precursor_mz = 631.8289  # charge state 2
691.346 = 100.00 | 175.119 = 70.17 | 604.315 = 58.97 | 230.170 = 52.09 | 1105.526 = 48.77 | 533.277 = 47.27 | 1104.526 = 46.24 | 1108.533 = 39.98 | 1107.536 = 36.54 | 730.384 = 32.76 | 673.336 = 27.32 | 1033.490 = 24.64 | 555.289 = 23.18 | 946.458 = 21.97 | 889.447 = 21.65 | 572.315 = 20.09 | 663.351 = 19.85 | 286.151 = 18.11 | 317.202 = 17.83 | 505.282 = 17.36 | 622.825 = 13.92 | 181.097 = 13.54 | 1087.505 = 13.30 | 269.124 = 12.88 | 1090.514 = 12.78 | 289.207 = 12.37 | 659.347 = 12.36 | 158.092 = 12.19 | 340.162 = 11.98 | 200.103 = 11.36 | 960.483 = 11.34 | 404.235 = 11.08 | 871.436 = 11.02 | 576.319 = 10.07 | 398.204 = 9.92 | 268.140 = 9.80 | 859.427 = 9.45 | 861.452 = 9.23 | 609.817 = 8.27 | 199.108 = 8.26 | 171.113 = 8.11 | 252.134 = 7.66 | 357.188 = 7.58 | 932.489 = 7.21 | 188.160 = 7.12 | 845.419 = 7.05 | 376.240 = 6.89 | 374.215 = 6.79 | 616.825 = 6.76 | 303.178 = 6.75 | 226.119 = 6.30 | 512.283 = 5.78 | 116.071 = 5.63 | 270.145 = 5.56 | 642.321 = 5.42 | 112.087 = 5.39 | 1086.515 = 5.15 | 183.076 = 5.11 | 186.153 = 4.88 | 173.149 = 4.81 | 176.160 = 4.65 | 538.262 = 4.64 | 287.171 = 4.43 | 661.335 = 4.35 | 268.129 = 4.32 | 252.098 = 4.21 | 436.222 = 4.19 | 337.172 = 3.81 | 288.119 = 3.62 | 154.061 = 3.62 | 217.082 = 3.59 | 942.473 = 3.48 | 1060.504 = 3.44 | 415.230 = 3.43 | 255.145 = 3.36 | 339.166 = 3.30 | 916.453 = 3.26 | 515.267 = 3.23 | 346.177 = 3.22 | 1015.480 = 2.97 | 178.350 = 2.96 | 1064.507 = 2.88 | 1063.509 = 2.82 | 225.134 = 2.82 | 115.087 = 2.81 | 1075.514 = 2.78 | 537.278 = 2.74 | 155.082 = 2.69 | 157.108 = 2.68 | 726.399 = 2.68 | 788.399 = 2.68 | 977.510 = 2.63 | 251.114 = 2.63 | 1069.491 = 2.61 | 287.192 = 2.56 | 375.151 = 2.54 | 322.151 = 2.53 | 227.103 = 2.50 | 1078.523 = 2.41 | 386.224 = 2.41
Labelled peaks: {"y1 +R": 175.119, "y2 +Q": 303.178, "y3 +A": 374.215, "y5 +PT": 572.315, "y6 +S": 659.347, "y7 +A": 730.384, "y8 +E": 859.427, "y9 +S": 946.458, "b1 +(tmt)-S": 317.202, "b2 +S": 404.235, "b3 +E": 533.277, "b4 +A": 604.315, "b5 +S": 691.346, "b6 +P": 788.399, "b7 +T": 889.447, "b8 +A": 960.483, "y1-H2O": 157.108, "y1-NH3": 158.092, "y2-NH3": 286.151, "y3-NH3": 357.188, "y5-NH3": 555.289, "y6-NH3": 642.321, "b2-H2O": 386.224, "b3-H2O": 515.267, "b5-H2O": 673.336, "b7-H2O": 871.436, "b8-H2O": 942.473, "a1": 289.207, "a2": 376.240, "a3": 505.282, "a4": 576.319, "a5": 663.351, "a7": 861.452, "a8": 932.489, "precursor-H2O²⁺": 622.825, "int. PT-CO": 171.113, "int. PT-H2O": 181.097, "int. PT": 199.108, "int. AQ": 200.103, "int. SE": 217.082, "int. PTA-H2O": 252.134, "int. PTA": 270.145, "int. SEA": 288.119, "int. SEAS": 375.151, "int. PTAQ": 398.204, "imm. R-NH3": 112.087, "intact tag": 230.170}
Peptide call: (tmt)-SSEASPTAQR (99%)
Modifications: a TMT 6/10/11-plex tag on the N-terminus
Calculated mass: 1261.6465 Da
Mass error: -2.6 ppm
Share of listed intensity explained: 65%
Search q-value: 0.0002
Species: Homo sapiens
Measured neutral mass: 1261.643 Da
Residues the ladder does not order: none

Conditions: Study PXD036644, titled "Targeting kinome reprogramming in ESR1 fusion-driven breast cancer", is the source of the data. The study covers Homo sapiens and Mus musculus. Experimental condition: material: patient-derived xenograft tumor; clinical group: ER-positive breast cancer; fraction: 05. Peptides were produced with trypsin as the protease. Instrument used: LTQ Orbitrap. Fragmentation used: HCD.